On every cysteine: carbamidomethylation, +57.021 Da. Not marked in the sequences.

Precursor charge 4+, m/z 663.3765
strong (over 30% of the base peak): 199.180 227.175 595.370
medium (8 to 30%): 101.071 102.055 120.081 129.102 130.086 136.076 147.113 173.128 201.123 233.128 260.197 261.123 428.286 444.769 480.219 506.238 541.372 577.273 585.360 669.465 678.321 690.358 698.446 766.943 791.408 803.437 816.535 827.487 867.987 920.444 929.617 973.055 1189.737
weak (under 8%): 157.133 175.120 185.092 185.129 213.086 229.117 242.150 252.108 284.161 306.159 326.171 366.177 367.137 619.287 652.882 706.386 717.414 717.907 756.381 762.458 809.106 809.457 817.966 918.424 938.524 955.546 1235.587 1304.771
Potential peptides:
1. LILN(+0.98)HNPLTTVEDPYLFKLPALK, low
2. LILNHN(+0.98)PLTTVEDPYLFKLPALK, low
The peaks do not settle the modification site.
Neutral mass: 2649.477 Da
Peaks accounted for, assuming the first: immonium E 102.055 | immonium F 120.081 | y1-H2O 129.102 | y1-NH3 130.086 | immonium Y 136.076 | y1 147.113 | internal AL-CO 157.133 | internal TV-CO 173.128 | internal DP-CO 185.092 | internal AL 185.129 | a2 199.180 | internal TV 201.123 | internal DP 213.086 | b2 227.175 | internal LN(+0.98) 229.117 | internal PY-CO 233.128 | internal HN 252.108 | y2 260.197 | internal PY 261.123 | internal LN(+0.98)H 366.177 | internal N(+0.98)HN 367.137 | y4 428.286 | internal LN(+0.98)HN 480.219 | y5 541.372 | y10++ 595.370 | y11++ 652.882 | y6 669.465 | b6 706.386 | internal PYLFKL 762.458 | y13++ 766.943 | b7 803.437 | y7 816.535 | y15++ 867.987 | y8 929.617 | y17++ 973.055 | y10 1189.737 | y11 1304.771

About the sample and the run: Organism of origin: Homo sapiens. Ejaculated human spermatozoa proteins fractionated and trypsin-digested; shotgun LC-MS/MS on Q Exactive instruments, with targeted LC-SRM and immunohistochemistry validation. Recorded for this sample: material: ejaculated spermatozoa. Enzymatic digestion was performed using trypsin. The peptide ions were fragmented by HCD.